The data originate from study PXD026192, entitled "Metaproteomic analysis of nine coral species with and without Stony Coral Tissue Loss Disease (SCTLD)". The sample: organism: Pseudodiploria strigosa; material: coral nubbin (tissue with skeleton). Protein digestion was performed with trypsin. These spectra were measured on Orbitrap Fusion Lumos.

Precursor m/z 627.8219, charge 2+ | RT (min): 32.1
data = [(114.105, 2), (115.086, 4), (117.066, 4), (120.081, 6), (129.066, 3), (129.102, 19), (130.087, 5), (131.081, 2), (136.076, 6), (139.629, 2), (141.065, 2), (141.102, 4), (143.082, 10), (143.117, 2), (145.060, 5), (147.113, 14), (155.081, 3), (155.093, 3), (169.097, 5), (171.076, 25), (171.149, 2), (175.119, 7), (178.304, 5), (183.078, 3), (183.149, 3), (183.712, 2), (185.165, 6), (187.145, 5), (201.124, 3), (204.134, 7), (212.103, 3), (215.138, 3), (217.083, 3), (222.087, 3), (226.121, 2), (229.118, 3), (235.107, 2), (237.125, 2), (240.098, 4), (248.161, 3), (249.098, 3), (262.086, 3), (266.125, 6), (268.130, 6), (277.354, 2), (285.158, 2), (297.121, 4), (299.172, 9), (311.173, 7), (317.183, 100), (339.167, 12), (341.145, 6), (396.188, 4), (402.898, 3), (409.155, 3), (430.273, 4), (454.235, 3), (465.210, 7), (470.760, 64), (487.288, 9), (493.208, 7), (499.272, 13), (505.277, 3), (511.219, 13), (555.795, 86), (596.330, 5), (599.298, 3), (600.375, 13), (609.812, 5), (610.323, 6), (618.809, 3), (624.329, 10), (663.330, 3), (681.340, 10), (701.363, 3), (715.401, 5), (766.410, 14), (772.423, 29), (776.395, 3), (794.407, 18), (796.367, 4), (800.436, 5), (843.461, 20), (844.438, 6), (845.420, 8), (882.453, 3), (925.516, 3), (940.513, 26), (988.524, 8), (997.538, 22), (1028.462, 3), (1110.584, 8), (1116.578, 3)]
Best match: GSP[+15.9949]GPAGDLGLP[+15.9949]GK [very likely]
Formula: C53H87N15O20; Calculated mass: 1253.6252 Da; Explained intensity: 70%; Neutral mass: 1253.629 Da; Order not shown by the fragments: G1-S2
Ions assigned: y3 = 317.183, y12(2+) = 555.795, y10(2+) = 470.760, y8 = 772.423, y10 = 940.513, P[+15.9949]G internal = 171.076, y11 = 997.538, y9 = 843.461, y1-H2O = 129.102, y1 = 147.113, y6 = 600.375, P[+15.9949]GPAGD internal = 511.219, y11(2+) = 499.272, P[+15.9949]GPA internal = 339.167, P[+15.9949]G-CO internal = 143.082, y5 = 487.288, y3-H2O = 299.172, y12 = 1110.584, y2 = 204.134, b6-H2O = 465.210, PAGD internal = 341.145, P[+15.9949]GP internal = 268.130, y7 = 715.401, b2 = 145.060, PA internal = 169.097, y1-NH3 = 130.087, P[+15.9949]GPAG internal = 396.188, y4 = 430.273, b3-H2O = 240.098, a2 = 117.066, b4-H2O = 297.121, PA-CO internal = 141.102, DL-CO internal = 201.124, GP internal = 155.081, PAGDL internal = 454.235, DL internal = 229.118, AG internal = 129.066, GPA internal = 226.121